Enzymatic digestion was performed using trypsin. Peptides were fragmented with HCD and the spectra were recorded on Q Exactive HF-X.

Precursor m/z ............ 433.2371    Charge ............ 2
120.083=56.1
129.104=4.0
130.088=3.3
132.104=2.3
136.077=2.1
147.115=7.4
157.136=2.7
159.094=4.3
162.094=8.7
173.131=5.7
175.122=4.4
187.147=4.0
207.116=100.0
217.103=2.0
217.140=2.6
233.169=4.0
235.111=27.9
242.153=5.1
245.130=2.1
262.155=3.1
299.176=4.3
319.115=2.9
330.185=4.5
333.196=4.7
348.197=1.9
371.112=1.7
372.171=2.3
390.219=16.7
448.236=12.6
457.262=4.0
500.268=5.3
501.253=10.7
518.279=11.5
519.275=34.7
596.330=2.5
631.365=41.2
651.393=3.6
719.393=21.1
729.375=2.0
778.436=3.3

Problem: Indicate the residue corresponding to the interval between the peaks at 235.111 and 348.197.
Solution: The interval measures 113.086 and matches leucine or isoleucine (L/I), residue mass 113.084.

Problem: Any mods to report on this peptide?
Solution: No, none to report.

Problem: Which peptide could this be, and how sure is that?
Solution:
1) SFLQGWK, probability 0.99

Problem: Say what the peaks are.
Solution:
120.08  F immonium
129.10  y1-H2O
130.09  y1-NH3
147.12  y1
159.09  W immonium
207.12  a2
217.10  b2-H2O
235.11  b2
242.15  internal LQ
299.18  internal LQG
330.19  b3-H2O
333.20  y2
348.20  b3
372.17  internal QGW
390.22  y3
500.27  y4-H2O
501.25  y4-NH3
518.28  y4
631.37  y5
778.44  y6